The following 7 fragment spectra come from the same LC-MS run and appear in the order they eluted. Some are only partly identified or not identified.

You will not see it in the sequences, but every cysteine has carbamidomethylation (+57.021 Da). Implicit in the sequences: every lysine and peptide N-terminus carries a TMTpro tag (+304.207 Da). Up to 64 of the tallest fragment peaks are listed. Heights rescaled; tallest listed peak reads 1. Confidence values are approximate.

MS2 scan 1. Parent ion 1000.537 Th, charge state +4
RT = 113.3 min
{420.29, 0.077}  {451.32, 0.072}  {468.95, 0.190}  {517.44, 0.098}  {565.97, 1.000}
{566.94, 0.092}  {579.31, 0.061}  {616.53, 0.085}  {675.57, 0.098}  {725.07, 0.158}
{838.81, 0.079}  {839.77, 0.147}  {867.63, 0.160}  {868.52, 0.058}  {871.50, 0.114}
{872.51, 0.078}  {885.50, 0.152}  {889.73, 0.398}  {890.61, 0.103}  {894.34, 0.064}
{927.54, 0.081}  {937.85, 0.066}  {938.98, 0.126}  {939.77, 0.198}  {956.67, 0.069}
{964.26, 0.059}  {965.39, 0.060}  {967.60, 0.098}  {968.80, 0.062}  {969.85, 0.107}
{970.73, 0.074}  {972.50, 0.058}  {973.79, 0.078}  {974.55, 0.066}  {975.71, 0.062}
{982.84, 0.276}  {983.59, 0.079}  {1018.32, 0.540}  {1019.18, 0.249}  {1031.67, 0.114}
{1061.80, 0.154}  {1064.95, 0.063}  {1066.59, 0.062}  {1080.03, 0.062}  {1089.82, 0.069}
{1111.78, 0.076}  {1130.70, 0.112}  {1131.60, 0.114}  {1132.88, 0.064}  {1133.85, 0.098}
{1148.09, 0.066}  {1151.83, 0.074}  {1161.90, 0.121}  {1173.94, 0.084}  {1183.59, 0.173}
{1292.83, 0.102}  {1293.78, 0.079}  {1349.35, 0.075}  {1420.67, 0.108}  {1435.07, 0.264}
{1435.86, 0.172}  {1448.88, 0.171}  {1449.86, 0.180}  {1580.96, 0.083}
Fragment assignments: 451.32 = y1 +K; 839.77 = y5; 420.29 = y5^2; 468.95 = y6^2 +P; 517.44 = y7^2 +P; 1130.70 = y8 +P; 565.97 = y8^2; 616.53 = y9^2 +T; 1161.90 = y19^2; 967.60 = b6; 1066.59 = b7 +V; 1292.83 = b9 +LL; 675.57 = b10^2 +G; 1448.88 = b11 +V; 725.07 = b11^2; 867.63 = b14^2 +DLG; 1435.07 = b24^2; 968.80 = b6 M+1; 1293.78 = b9 M+1; 1449.86 = b11 M+1
Shortlist:
- IM(ox)TTLSVLLGVDLGSMDEEEEIATPPPPPPPK as its M+1 isotope	90%
Modified residues: oxidation on M2; Neutral mass: 3998.119 Da (M+1 peak)

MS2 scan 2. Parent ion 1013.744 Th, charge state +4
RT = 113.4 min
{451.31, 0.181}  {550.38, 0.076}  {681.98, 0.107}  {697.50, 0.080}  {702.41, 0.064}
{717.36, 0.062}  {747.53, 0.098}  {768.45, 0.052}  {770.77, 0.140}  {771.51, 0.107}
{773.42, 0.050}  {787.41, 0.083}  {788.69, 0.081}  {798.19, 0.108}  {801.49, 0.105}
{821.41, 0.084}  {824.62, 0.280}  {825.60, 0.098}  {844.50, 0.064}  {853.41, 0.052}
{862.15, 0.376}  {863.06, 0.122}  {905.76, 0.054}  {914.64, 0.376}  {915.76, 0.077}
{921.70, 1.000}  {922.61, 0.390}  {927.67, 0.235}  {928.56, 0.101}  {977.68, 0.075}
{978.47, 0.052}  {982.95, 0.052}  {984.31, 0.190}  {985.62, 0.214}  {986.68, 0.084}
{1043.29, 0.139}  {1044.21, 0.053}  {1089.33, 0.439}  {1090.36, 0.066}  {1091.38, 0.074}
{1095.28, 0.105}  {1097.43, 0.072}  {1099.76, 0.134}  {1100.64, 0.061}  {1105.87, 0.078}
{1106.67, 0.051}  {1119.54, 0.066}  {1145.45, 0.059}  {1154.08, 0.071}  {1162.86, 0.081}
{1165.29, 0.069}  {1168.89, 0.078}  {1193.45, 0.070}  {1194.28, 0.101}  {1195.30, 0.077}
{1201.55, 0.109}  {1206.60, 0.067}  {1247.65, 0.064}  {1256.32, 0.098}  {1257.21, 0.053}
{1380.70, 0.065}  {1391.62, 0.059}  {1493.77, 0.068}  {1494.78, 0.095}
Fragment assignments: 451.31 = y1 +K; 550.38 = y2 +V; 697.50 = y3 +M(ox); 768.45 = y4 +A; 844.50 = y12^2; 921.70 = y14^2 +PG; 1043.29 = y16^2 +DQ; 1099.76 = y17^2 +L; 1165.29 = y18^2 +M; 1193.45 = y19^2 +G; 1380.70 = b9; 1493.77 = b10 +L; 747.53 = b10^2; 798.19 = b11^2 +T; 862.15 = b13^2 +AG; 927.67 = b14^2 +M; 984.31 = b15^2 +L; 1154.08 = b18^2 +DQP; 1256.32 = b20^2 +GF; 821.41 = y5-18; 985.62 = y15^2 or b6
Shortlist:
- AYVMESMTYLTAGMLDQPGFPDCSIEAAM(ox)VK as its M+1 isotope	99%
Modified residues: oxidation on M29; Neutral mass: 4050.947 Da (M+1 peak)

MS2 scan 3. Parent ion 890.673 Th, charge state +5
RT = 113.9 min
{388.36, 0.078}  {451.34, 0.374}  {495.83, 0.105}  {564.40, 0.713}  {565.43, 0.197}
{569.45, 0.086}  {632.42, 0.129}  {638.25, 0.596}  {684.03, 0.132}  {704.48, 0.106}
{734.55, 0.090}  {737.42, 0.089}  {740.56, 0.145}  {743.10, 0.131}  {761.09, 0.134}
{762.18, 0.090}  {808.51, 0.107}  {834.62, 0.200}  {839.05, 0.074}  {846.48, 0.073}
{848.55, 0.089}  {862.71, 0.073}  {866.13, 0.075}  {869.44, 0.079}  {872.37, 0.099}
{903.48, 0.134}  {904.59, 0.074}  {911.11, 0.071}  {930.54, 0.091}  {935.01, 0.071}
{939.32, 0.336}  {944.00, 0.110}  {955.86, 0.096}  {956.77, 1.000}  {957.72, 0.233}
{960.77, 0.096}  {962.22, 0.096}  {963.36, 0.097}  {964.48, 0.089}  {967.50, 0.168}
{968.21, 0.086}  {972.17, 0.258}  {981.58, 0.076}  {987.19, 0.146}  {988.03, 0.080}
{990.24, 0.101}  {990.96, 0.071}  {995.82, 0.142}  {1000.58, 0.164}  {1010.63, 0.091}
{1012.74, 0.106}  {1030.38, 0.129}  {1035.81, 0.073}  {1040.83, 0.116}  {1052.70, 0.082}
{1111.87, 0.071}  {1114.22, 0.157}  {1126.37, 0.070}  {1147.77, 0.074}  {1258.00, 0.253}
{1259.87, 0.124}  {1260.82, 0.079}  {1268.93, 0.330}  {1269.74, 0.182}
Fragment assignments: 451.34 = y1 +K; 564.40 = y2 +I; 734.55 = y4 +GI; 848.55 = y5 +N; 846.48 = y12^2; 911.11 = y13^2 +E; 1268.93 = y20^2; 737.42 = b4; 808.51 = b5 +A; 956.77 = b12^2; 1040.83 = b14^2 +PA; 1114.22 = b15^2 +F; 565.43 = y2 M+1
Shortlist:
- GDFLASLENDIKPAFGTNQEDYASYIMNGIIK as its M+2 isotope	85%
- something else	15%
Modified residues: only the fixed ones; Neutral mass: 4448.329 Da (M+2 peak)

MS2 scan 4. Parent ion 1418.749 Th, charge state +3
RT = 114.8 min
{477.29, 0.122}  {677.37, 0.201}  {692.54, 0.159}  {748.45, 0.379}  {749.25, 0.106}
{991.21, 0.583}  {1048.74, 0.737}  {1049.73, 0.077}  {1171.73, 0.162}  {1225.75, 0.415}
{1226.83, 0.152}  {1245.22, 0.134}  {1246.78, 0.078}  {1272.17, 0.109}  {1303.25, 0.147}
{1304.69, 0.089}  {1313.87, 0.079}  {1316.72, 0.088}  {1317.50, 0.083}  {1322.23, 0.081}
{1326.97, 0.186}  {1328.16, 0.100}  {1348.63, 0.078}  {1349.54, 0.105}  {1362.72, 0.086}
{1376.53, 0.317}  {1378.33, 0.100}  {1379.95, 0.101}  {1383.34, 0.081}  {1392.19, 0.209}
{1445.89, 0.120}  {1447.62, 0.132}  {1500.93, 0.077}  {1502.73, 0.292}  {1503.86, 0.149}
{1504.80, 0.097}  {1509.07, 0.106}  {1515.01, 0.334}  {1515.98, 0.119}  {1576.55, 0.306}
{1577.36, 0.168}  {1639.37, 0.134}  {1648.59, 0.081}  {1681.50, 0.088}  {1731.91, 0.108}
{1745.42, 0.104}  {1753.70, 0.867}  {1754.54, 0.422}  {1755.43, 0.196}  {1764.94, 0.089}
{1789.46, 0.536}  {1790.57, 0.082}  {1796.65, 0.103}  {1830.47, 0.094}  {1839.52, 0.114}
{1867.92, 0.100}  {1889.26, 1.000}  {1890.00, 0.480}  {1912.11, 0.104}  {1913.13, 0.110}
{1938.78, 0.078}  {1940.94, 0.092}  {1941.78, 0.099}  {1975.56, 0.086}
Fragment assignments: 692.54 = y6; 1225.75 = y11; 1445.89 = y13 +GY; 1502.73 = y14 +G; 1764.94 = y16 +YV; 1912.11 = y17 +F; 1576.55 = y28^2; 1753.70 = y32^2; 1889.26 = y35^2 +TVA; 477.29 = b2 +GD; 677.37 = b4 +TV; 748.45 = b5 +A; 991.21 = b17^2; 1048.74 = b18^2 +D; 1171.73 = b20^2 +FV; 1245.22 = b21^2 +F; 1326.97 = b22^2 +Y; 1376.53 = b23^2 +V; 1515.01 = b26^2 +GGY; 1648.59 = b29-18^2; 749.25 = b5 M+1; 1226.83 = y11 M+1; 1503.86 = y14 M+1; 1913.13 = y17 M+1
Shortlist:
- GDTVAPGAEGLLNLRPDDFVFYVGGYPSTFTPPPLLR as its M+1 isotope	90%
Modified residues: only the fixed ones; Neutral mass: 4253.225 Da (M+1 peak)

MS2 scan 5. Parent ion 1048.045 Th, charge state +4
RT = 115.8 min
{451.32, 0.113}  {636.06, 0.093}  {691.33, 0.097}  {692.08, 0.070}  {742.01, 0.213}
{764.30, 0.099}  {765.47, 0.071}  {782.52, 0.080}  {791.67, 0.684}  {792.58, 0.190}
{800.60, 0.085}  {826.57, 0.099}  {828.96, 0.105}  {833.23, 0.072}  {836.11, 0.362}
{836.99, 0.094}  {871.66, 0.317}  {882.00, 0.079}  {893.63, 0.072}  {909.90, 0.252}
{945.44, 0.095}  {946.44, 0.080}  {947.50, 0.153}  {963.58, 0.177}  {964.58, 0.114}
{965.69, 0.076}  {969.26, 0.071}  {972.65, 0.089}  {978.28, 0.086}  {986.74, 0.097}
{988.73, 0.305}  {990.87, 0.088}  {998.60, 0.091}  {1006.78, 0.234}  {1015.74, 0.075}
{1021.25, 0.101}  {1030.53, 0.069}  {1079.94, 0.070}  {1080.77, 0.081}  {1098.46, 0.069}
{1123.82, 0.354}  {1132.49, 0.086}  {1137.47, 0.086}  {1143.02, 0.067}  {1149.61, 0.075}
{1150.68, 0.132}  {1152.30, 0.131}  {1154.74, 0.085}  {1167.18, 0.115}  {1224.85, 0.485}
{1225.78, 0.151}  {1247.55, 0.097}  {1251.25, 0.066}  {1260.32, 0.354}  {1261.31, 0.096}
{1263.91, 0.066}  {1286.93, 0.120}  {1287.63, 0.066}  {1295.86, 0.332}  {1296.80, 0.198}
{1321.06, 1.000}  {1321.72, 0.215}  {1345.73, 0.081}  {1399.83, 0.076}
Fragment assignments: 451.32 = y1 +K; 826.57 = y4 +SCQ; 1006.78 = y16^2; 1079.94 = y17^2 +F; 1123.82 = y18^2 +S; 1167.18 = y19^2 +S; 1224.85 = y20^2 +N(deam); 1260.32 = y21^2 +A; 1295.86 = y22^2 +A; 893.63 = b5; 1399.83 = b9; 800.60 = b11^2 +TV; 836.11 = b12^2 +A; 871.66 = b13^2 +A; 972.65 = b15^2 +N(deam)S; 1251.25 = y21-18^2
Shortlist:
- TVFIQEFTETVAAN(deam)SSFSQSFAVTPILAASCQK	35%
- TVFIQEFTETVAANSSFSQSFAVTPILAASCQ(deam)K	25%
- TVFIQEFTETVAANSSFSQ(deam)SFAVTPILAASCQK	20%
- something else	20%
The peaks do not settle the modification site.
Neutral mass: 4188.151 Da

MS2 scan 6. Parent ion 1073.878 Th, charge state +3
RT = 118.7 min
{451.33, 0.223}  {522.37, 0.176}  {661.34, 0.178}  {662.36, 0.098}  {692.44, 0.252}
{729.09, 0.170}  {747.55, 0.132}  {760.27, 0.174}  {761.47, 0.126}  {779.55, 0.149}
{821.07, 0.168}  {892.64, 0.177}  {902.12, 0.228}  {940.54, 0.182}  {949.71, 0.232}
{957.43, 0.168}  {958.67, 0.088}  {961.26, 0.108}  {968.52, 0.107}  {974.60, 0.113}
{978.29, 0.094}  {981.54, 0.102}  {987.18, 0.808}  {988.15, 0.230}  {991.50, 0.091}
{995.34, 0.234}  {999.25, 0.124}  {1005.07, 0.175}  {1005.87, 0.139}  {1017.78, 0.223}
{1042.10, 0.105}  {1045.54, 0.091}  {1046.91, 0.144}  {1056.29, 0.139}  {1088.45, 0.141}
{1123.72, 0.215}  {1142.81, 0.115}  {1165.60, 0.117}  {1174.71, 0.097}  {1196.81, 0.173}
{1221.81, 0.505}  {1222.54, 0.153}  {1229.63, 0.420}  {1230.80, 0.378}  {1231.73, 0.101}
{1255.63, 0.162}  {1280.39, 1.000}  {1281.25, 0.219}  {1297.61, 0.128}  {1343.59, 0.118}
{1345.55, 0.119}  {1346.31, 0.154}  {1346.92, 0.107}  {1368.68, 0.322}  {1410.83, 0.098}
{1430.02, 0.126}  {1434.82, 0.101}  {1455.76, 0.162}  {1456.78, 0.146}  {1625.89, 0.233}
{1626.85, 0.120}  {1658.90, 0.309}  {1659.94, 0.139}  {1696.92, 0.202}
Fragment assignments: 661.34 = y7; 760.27 = y8 +V; 974.60 = y10 +TL; 1045.54 = y11 +A; 1196.81 = b9; 1343.59 = b10 +F; 995.34 = b16^2; 1088.45 = b17^2 +W; 1123.72 = b18^2 +A; 1280.39 = b21^2 +TLV; 1430.02 = b24^2 +GEI; 1221.81 = b20-18^2; 692.44 = a5 or y14-18^2; 957.43 = y10-17 or b15-18^2; 662.36 = y7 M+1
Shortlist:
- TATAAEEFAFLM(ox)QSLGWATLVGEITAGN	75%
- TATAAEEFAFLMQSLGW(ox)ATLVGEITAGN	10%
The peaks do not settle the modification site.
Neutral mass: 3218.612 Da

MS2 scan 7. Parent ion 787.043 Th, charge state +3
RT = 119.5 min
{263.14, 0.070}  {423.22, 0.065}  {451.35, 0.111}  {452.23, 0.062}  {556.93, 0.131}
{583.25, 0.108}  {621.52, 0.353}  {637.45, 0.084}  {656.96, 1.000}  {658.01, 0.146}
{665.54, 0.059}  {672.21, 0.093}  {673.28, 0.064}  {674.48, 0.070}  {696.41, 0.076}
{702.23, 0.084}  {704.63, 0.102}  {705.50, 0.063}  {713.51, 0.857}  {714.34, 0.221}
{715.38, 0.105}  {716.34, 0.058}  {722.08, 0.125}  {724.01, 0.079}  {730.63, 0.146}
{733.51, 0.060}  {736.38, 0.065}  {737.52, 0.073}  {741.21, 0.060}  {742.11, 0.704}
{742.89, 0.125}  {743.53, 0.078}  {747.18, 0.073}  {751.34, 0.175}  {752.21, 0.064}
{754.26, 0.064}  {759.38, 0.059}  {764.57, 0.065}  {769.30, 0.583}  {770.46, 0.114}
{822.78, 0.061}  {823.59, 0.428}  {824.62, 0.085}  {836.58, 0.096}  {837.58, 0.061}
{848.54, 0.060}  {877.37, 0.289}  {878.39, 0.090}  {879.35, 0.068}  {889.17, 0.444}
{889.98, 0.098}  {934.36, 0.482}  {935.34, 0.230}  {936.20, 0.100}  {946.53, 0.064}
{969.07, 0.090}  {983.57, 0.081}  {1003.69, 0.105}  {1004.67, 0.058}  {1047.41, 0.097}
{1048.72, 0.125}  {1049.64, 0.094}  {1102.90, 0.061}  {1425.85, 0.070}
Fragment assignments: 263.14 = y2 +PF; 423.22 = y3 +C; 583.25 = y4 +C; 877.37 = y6 +YM; 934.36 = y7 +G; 1047.41 = y8 +I; 836.58 = b5; 983.57 = b6 +F; 556.93 = b7^2 +E; 621.52 = b8^2 +E; 656.96 = b9^2 +A; 1425.85 = b10 +I; 713.51 = b10^2; 742.11 = b11^2 +G; 823.59 = b12^2 +Y; 889.17 = b13^2 +M; 969.07 = b14^2 +C; 696.41 = y5-18; 704.63 = b10-18^2; 737.52 = a4; 837.58 = b5 M+1; 878.39 = y6 M+1; 935.34 = y7 M+1
Shortlist:
- TVLFAFEEAIGYMCCPF	90%
Modified residues: only the fixed ones; Neutral mass: 2358.107 Da

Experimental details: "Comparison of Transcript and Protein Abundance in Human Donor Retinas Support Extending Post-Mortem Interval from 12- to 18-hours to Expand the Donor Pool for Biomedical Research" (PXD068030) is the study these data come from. The biological source of the sample is Homo sapiens. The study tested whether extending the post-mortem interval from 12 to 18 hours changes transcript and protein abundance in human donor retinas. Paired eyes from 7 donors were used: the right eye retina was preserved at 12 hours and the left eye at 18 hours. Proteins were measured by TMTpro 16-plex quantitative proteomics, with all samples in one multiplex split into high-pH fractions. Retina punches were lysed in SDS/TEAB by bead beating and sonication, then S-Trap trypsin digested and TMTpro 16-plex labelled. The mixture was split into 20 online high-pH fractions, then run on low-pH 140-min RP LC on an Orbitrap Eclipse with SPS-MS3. Sample details: material: retina (macular punch inferior to fovea); mixed in multiplex: post-mortem interval 12 h and 18 h, 7 donors; fraction: high pH fraction 33% acetonitrile. Enzyme: trypsin. Note that the data were acquired on Orbitrap Eclipse with CID fragmentation. The fragment scans are low resolution (about ±0.5 m/z).